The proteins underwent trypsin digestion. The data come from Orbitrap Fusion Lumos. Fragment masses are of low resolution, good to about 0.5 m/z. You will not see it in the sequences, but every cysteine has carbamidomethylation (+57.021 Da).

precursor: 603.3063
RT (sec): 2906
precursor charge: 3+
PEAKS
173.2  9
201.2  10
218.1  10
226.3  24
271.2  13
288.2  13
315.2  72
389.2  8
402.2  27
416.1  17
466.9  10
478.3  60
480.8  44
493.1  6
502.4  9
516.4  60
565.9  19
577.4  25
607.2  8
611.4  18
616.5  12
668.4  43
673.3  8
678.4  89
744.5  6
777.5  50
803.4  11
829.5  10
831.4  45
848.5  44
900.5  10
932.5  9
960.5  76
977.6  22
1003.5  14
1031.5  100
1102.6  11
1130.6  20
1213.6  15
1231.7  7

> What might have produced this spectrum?
MRPPEGYEAVTVYPKA (confident)

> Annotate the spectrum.
218.1: y2, 315.2: y3, 478.3: y4, 577.4: y5, 678.4: y6, 777.5: y7, 389.2: y7^2, 848.5: y8, 977.6: y9, 288.2: b2, 611.4: b5, 668.4: b6, 831.4: b7, 960.5: b8, 480.8: b8^2, 1031.5: b9, 516.4: b9^2, 1130.6: b10, 565.9: b10^2, 1231.7: b11, 616.5: b11^2, 201.2: y2-NH3, 271.2: b2-NH3, 1213.6: b11-H2O, 607.2: b11-H2O^2, 803.4: a7, 932.5: a8, 1003.5: a9, 1102.6: a10

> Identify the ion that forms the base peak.
The signal at m/z 1031.5 corresponds to b9, namely the first 9 residues (MRPPEGYEA), charge 1+.

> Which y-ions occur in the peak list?
y2, y3, y4, y5, y6, y7, y8 and y9.

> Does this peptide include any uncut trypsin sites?
1 altogether: after K15.